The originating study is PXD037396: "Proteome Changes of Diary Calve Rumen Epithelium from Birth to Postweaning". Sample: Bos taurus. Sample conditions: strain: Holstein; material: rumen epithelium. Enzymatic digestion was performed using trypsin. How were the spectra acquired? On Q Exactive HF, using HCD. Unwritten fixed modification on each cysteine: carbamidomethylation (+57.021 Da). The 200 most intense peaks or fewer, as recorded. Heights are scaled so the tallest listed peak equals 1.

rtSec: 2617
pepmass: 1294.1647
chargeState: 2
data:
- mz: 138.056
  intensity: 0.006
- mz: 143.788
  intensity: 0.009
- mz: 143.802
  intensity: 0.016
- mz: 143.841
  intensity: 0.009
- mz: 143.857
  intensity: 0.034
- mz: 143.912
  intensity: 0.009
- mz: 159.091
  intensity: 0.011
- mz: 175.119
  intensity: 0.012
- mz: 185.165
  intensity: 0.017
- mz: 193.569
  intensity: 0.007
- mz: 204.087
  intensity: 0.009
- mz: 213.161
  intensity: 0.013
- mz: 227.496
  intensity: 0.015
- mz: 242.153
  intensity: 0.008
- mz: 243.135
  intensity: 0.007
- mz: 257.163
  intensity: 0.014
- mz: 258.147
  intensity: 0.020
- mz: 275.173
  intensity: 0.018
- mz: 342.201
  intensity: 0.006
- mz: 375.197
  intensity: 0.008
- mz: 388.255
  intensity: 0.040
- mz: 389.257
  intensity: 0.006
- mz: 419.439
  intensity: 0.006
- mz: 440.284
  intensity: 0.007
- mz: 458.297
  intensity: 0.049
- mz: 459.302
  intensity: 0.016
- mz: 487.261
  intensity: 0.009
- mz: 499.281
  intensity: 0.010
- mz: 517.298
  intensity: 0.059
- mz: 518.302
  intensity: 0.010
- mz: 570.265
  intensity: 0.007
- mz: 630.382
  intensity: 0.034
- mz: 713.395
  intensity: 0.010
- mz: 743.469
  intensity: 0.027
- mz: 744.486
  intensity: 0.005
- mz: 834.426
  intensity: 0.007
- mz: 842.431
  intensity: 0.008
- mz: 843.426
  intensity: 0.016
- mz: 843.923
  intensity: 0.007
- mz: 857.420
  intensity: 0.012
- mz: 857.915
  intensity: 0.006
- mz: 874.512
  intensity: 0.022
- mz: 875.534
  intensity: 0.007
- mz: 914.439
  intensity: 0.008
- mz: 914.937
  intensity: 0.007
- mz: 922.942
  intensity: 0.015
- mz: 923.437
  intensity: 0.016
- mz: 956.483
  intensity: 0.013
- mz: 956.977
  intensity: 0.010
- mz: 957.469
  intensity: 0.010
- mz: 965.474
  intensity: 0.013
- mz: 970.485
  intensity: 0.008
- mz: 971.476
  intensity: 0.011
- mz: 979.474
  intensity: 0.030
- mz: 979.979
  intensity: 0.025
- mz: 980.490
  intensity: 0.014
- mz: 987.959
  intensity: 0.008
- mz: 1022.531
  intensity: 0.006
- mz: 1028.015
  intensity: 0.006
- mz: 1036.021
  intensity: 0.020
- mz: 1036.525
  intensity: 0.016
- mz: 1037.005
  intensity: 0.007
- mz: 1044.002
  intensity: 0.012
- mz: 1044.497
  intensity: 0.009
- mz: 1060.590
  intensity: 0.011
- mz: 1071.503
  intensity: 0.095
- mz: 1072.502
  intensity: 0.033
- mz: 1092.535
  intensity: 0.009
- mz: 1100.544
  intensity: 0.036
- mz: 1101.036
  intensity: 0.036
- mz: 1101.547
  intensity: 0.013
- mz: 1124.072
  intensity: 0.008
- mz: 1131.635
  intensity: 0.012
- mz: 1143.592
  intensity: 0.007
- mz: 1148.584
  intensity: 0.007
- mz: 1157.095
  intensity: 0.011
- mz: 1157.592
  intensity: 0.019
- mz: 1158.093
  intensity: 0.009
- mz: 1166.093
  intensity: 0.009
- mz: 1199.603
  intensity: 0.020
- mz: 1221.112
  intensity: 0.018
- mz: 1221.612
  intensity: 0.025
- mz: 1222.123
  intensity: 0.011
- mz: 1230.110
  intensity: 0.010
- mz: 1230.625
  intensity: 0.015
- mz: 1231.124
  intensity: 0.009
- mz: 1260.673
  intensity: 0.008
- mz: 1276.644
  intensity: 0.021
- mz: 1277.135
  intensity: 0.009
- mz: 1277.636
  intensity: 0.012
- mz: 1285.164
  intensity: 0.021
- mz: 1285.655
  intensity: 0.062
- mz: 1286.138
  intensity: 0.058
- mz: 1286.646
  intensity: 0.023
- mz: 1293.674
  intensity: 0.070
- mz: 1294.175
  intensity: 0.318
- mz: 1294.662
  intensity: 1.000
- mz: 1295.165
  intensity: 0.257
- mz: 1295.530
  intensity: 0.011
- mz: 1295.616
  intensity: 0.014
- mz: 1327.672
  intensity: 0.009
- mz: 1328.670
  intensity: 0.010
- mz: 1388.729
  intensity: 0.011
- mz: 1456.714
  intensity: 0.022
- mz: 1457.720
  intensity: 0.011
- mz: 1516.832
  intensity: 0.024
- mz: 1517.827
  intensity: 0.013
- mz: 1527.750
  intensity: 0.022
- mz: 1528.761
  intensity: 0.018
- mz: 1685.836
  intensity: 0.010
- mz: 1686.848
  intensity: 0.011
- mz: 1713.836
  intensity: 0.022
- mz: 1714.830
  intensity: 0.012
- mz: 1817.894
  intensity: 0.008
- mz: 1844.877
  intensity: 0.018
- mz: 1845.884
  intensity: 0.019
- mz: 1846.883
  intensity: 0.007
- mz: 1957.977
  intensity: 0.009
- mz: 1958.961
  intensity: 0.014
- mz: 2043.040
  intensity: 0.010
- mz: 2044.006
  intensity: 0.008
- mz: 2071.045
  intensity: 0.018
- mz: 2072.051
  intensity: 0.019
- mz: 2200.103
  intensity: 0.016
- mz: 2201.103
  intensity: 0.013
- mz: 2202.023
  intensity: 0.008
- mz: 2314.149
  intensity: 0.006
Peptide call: VIETNRENDKQEAWMLIELQK
Conf.: 0.99
Molecular formula: C112H183N31O37S
Monoisotopic mass: 2586.3112 Da
Mass error: +1.4 ppm
Matched intensity: 45%
Bonds covered: 17 of 20
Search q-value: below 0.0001
From protein: Desmoplakin (DSP, E1BKT9)
Residues: 664-684
Taxon: Bos taurus
Residues whose order the peaks leave open: V1-I2, T4-R6
Interpreted peaks:
275.173  y2
388.255  y3
517.298  y4
630.382  y5
743.469  y6
874.512  y7
1060.590  y8
1131.635  y9
1260.673  y10
1388.729  y11
1516.832  y12
213.161  b2
342.201  b3
713.395  b6
842.431  b7
956.483  b8
1071.503  b9
1199.603  b10
1327.672  b11
1456.714  b12
1527.750  b13
1713.836  b14
857.420  b14(2+)
1844.877  b15
922.942  b15(2+)
1957.977  b16
979.474  b16(2+)
2071.045  b17
1036.021  b17(2+)
2200.103  b18
1100.544  b18(2+)
1157.095  b19(2+)
1221.112  b20(2+)
257.163  y2-18
258.147  y2-17
499.281  y4-18
914.439  b15-17(2+)
970.485  b16-18(2+)
1148.584  b19-17(2+)
185.165  a2
1685.836  a14
2043.040  a17
1285.164  precursor-18(2+)
1285.655  precursor-17(2+)
1294.175  precursor(2+)
242.153  internal LQ
243.135  internal IE
487.261  internal MLIE
159.091  imm(W)
389.257  y3 M+1
518.302  y4 M+1
857.915  b14(2+) M+1
914.937  b15-17(2+) M+1
923.437  b15(2+) M+1
979.979  b16(2+) M+1
1036.525  b17(2+) M+1
1072.502  b9 M+1
1101.036  b18(2+) M+1
1101.547  b18(2+) M+2
1157.592  b19(2+) M+1
1158.093  b19(2+) M+2
1221.612  b20(2+) M+1
1222.123  b20(2+) M+2
1328.670  b11 M+1
1457.720  b12 M+1
1517.827  y12 M+1
1528.761  b13 M+1
1686.848  a14 M+1
1714.830  b14 M+1
1845.884  b15 M+1
1846.883  b15 M+2
2072.051  b17 M+1
2201.103  b18 M+1